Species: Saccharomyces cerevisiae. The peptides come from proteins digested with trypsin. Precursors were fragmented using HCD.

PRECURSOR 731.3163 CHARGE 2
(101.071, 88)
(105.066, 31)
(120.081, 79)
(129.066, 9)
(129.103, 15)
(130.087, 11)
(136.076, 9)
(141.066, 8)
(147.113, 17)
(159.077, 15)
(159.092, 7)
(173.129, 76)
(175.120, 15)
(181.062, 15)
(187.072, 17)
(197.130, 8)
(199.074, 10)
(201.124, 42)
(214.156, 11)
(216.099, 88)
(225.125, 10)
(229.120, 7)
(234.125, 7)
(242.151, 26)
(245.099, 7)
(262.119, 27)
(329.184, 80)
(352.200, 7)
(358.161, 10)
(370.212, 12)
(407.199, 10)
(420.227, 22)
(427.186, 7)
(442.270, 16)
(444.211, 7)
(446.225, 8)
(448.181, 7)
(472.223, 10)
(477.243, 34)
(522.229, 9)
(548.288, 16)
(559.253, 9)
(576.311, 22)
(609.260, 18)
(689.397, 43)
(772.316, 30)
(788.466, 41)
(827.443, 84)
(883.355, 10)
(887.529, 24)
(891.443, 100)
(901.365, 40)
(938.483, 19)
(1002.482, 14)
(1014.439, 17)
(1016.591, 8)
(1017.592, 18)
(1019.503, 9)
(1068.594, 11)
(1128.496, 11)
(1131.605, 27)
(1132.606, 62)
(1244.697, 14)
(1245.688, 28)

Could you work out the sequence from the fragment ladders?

With a charge of 2+, the precursor at m/z 731.3163 amounts to 1460.618 Da as a neutral molecule.

y series, C-terminal residue first, counted from water plus a proton (19.018):
y1 147.113: +128.095 = K
y3 407.199: +260.086 = a gap that may be E + M (this step gives no order)
y4 522.229: +115.030 = D
y5 609.260: +87.031 = S
y6 772.316: +163.056 = Y
y7 901.365: +129.049 = E
y8 1014.439: +113.074 = L/I
y9 1128.496: +114.057 = N
How far from the last y ion to MH+? 333.13 = a gap that may be F + W, or M(+15.99) + W (this step gives no order)

Reading the b ions from the N-terminus, with a proton (1.007) as the start:
b? 187.072: +186.065 = a gap that may be W, or A + D, or E + G (this step gives no order)
b? 448.181: +261.109 = a gap that may be F + N (this step gives no order)

Across the two ladders, b 187.072 to the complement of y 1128.496: 147.06 = F

Combined: <gap 186.065>FNLEYSD<gap 260.086>K. These steps give only the mass of each gap. L stands for leucine or isoleucine, which have the same mass.

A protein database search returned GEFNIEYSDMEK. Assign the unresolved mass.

The gap of 186.065 is GE, calculated 186.064.
The gap of 260.086 is ME, calculated 260.083.
Its calculated mass is 1460.613 Da, and the precursor gives 1460.618.

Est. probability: 99%
Explained peaks: 120.081: immonium F; 129.103: y1-H2O; 130.087: y1-NH3; 136.076: immonium Y; 147.113: y1; 159.077: a2; 187.072: b2; 407.199: y3; 448.181: b4; 522.229: y4; 609.260: y5; 772.316: y6; 883.355: y7-H2O; 901.365: y7; 1014.439: y8; 1128.496: y9
Likely also present: SLQLQPM[Oxidation]VQSWK/2 at m/z 730.89, with 201.124: b2; 329.184: b3; 420.227: y3; 442.270: b4; 548.288: y4; 891.443: y7; 1019.503: y8